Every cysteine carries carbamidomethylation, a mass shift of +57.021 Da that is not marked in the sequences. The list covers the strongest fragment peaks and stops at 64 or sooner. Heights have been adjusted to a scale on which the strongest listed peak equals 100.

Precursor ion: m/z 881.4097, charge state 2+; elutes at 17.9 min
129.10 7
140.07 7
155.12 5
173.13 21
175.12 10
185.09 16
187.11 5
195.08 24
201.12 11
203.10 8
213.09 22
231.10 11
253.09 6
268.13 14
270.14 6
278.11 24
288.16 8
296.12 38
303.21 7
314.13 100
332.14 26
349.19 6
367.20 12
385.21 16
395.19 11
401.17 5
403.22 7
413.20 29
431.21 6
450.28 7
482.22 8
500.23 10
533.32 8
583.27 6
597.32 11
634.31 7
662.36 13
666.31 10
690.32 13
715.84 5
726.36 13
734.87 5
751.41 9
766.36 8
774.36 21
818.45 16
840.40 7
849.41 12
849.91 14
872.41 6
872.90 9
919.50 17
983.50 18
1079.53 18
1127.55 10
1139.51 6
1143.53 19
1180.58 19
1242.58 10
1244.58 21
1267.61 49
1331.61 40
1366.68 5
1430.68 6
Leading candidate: ETTVSTCTGVEM(+15.99)FRK
How sure: high
Modifications: oxidation on M12
Elemental formula: C72H120N20O27S2
Mass error: -1.4 ppm
Bond coverage: 10 of 14
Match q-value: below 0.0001
Source protein: Elongation factor Tu (tuf, B6ENS0)
Location: 250-264
Species: Aliivibrio salmonicida
Neutral mass: 1760.805 Da
Order not fixed by the main ion series: E1-T2, T8-V10, R14-K15
Peak annotations: 129.10 = y1-H2O, 173.13 = TV-CO internal, 187.11 = VS internal, 201.12 = TV internal, 203.10 = a2, 213.09 = b2-H2O, 231.10 = b2, 270.14 = TVS-H2O internal, 288.16 = TVS internal, 303.21 = y2, 314.13 = b3-H2O, 332.14 = b3, 403.22 = a4, 413.20 = b4-H2O, 431.21 = b4, 450.28 = y3, 500.23 = b5-H2O, 533.32 = y4-CH4SO, 597.32 = y4, 634.31 = y11-CH4SO^2, 662.36 = y5-CH4SO, 666.31 = y11^2, 715.84 = y12^2, 726.36 = y5, 766.36 = y13^2, 818.45 = y7-CH4SO, 849.41 = prec-CH4SO^2, 849.91 = prec-CH4SO^2 isotope, 872.41 = prec-H2O^2, 872.90 = prec-NH3^2, 919.50 = y8-CH4SO, 983.50 = y8, 1079.53 = y9-CH4SO, 1143.53 = y9, 1180.58 = y10-CH4SO, 1244.58 = y10, 1267.61 = y11-CH4SO, 1331.61 = y11, 1366.68 = y12-CH4SO, 1430.68 = y12

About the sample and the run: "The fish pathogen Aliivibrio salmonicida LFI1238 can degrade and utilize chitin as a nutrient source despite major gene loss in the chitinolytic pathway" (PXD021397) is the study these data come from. Sample: Aliivibrio salmonicida LFI1238. Sample conditions: strain: LFI1238; medium: minimal medium with 1% beta-chitin as sole carbon source; time: mid-exponential phase. Peptides were generated by digestion with trypsin. The measurements used Q Exactive as the mass spectrometer and HCD for fragmentation.